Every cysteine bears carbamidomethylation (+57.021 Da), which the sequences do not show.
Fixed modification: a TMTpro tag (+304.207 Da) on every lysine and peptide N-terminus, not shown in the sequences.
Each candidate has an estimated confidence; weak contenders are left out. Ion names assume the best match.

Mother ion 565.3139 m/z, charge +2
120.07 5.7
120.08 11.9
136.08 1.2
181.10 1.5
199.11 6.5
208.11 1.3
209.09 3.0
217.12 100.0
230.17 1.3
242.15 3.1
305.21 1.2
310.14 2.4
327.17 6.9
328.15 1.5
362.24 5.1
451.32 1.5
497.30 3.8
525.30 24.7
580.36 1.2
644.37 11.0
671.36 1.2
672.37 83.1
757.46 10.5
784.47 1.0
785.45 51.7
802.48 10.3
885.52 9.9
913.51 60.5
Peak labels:
mz,ion
120.07,y1
120.08,imm F
136.08,imm Y
199.11,y2-H2O
217.12,y2
242.15,internal IQ
305.21,tag ion
327.17,y3-H2O
328.15,y3-NH3
362.24,b1
497.30,a2
525.30,b2
644.37,a3
672.37,b3
757.46,a4
785.45,b4
885.52,a5
913.51,b5
Putative IDs: {"GYFIQPT": 0.99}
Explained intensity: 94%
Cleavages seen: 6 of 6
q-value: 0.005
Protein: Aldehyde dehydrogenase, mitochondrial (Aldh2, P47738)
Location: 397-403
Precursor neutral mass: 1128.613 Da
Residues whose order the peaks leave open: none

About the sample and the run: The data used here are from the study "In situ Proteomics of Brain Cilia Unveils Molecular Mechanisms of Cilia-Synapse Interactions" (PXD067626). The specimen is from Mus musculus. Experimental condition: extract: streptavidin-enriched biotinylated proteins; fraction: fraction 6. Peptides were generated by digestion with trypsin. The experiment used HCD for fragmentation.